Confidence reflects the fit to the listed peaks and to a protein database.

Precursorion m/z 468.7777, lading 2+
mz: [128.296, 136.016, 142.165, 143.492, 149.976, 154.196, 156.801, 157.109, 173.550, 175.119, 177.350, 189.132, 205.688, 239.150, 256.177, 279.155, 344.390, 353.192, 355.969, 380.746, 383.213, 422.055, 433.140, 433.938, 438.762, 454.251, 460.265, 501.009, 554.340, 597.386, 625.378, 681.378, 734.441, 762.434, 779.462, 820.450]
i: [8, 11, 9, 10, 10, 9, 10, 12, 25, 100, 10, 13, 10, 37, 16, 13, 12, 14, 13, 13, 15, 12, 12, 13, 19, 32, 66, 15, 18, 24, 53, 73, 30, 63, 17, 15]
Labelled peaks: y1 +R (175.119) | y3 +AH (383.213) | y4 +A (454.251) | y6 +NL (681.378) | b2 +VR (256.177) | b5 +NLA (554.340) | b6 +A (625.378) | b7 +H (762.434) | y1-H2O (157.109) | y7-NH3 (820.450) | b2-NH3 (239.150) | b3-NH3 (353.192) | a6 (597.386) | a7 (734.441) | prec-NH3^2+ (460.265)
Call: VRNLAAHR [99%]
Modifications: none | Monoisotopic mass: 935.5413 Da | Precursor error: -0.5 ppm | Bond coverage: 5 of 7 | Precursor neutral mass: 935.541 Da | Stretches of unproven order: V1-R2, N3-L4

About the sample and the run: Protease for the digest: trypsin. The spectra were recorded on Orbitrap Fusion.